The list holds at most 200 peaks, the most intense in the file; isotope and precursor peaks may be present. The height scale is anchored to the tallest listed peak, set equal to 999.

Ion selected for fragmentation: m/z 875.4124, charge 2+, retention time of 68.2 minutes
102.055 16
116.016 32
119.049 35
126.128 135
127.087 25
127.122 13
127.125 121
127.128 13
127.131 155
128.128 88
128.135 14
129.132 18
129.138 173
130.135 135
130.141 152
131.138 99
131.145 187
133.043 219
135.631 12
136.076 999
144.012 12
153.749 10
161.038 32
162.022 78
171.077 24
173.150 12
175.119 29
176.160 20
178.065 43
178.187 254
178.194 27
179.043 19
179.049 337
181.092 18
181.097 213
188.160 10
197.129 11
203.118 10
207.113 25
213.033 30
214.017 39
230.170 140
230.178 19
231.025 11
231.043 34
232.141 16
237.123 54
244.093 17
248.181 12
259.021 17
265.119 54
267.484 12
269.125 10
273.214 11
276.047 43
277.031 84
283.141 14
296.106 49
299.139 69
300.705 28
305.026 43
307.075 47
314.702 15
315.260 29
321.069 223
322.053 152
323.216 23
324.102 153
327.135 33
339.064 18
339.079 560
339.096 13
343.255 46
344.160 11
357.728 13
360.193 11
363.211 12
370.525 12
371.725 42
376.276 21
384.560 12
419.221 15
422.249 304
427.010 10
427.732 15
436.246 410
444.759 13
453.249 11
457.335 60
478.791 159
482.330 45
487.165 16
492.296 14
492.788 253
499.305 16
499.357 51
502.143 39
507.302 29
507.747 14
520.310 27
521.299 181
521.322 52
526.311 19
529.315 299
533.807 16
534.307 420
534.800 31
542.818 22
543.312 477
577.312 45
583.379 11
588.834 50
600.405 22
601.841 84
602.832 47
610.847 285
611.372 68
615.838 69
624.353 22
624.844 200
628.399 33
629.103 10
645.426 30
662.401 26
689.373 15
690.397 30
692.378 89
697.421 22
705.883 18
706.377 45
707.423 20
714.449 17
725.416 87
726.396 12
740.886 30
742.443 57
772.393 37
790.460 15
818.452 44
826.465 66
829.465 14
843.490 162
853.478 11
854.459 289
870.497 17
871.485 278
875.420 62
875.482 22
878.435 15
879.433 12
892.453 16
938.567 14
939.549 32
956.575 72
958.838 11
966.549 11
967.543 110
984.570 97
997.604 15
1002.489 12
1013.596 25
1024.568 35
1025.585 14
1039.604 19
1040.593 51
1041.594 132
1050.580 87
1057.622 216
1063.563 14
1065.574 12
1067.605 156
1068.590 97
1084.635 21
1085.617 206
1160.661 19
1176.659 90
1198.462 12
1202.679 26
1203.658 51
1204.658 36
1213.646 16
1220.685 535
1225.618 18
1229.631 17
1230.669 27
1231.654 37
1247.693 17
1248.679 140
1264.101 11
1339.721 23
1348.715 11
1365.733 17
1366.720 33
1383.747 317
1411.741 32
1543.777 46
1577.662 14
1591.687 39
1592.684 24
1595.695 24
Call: [+229.1629]-LRENELTYYC[+57.0215]C[+57.0215]
Match confidence: 0.99
Calculated mass: 1748.8065 Da
Precursor mass error: +2.2 ppm
Backbone bonds with an ion: 10 of 10
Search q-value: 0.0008
Protein: CD59 glycoprotein (CD59, P13987)
Residues: 79-89
Protein's organism: Homo sapiens
Cleavage: one end was not made by the enzyme
Fragment ions: 102.06 Imm-E, 126.13 reporter ion, 127.12 reporter ion, 127.13 reporter ion, 127.13 reporter ion, 127.13 reporter ion, 128.13 reporter ion, 128.14 reporter ion, 129.13 reporter ion, 129.14 reporter ion, 130.14 reporter ion, 130.14 reporter ion, 131.14 reporter ion, 131.15 reporter ion, 133.04 Imm-C(cam), 136.08 Imm-Y, 161.04 y1-H2O, 179.05 y1, 230.17 whole tag, 237.12 internal TY-CO, 244.09 internal EN, 265.12 internal TY, 296.11 internal YC[+57.0215]-CO, 299.14 internal YY-CO, 315.26 a1, 321.07 y2-H2O, 324.10 internal YC[+57.0215], 327.14 internal YY, 339.08 y2, 343.26 b1, 427.73 b5-NH3^2+, 436.25 b5^2+, 482.33 b2-NH3, 487.17 internal YYC[+57.0215], 492.79 b6^2+, 499.36 b2, 502.14 y3, 534.31 b7-H2O^2+, 534.80 b7-NH3^2+, 543.31 b7^2+, 600.41 a3, 611.37 b3-NH3, 615.84 b8-H2O^2+, 624.84 b8^2+, 628.40 b3, 706.38 b9^2+, 714.45 a4, 725.42 b4-NH3, 742.44 b4, 843.49 a5, 853.48 b5-H2O, 854.46 b5-NH3, 871.49 b5, 956.58 a6, 967.54 b6-NH3, 984.57 b6, 1057.62 a7, 1067.61 b7-H2O, 1068.59 b7-NH3, 1085.62 b7, 1220.69 a8, 1230.67 b8-H2O, 1231.65 b8-NH3, 1248.68 b8, 1383.75 a9, 1411.74 b9

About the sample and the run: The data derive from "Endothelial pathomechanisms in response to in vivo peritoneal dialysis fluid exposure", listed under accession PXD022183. Species of origin: Homo sapiens. For digestion, trypsin was used. Precursors were fragmented using HCD; instrument: Q Exactive.